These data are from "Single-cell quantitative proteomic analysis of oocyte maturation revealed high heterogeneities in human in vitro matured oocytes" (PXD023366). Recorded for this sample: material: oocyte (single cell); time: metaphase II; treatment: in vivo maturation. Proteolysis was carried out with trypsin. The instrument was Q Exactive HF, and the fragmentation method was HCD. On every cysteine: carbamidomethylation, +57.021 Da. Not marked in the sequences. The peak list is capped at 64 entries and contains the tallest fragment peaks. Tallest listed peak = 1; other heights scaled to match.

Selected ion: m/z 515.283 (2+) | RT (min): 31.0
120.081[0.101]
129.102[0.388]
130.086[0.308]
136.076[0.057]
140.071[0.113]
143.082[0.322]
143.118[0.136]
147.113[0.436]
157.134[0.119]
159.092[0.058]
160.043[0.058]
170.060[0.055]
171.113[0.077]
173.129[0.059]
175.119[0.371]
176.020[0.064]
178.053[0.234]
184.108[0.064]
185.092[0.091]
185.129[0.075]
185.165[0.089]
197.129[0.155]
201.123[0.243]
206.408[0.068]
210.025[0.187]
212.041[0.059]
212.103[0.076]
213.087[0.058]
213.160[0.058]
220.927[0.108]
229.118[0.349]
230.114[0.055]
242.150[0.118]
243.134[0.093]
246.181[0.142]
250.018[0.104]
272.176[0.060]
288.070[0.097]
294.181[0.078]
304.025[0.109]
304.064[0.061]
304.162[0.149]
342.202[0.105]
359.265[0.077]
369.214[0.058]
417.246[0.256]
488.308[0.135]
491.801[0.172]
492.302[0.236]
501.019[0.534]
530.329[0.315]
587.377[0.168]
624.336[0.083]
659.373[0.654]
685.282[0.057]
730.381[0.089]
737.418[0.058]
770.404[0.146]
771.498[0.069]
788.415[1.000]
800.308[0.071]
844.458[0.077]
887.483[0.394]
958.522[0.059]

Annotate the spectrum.
175.119 = y1 +R | 304.162 = y2 +E | 417.246 = y3 +L | 530.329 = y4 +L | 659.373 = y5 +E | 788.415 = y6 +E | 887.483 = y7 +V | 958.522 = y8 +A | 143.082 = b2 +AA | 242.150 = b3 +V | 770.404 = y6-H2O

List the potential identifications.
1) AAVEELLER, probability 0.99

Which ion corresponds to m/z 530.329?
The peak at m/z 530.329 is assigned to y4, which represents the last 4 residues (LLER), charge 1+.

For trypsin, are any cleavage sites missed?
None.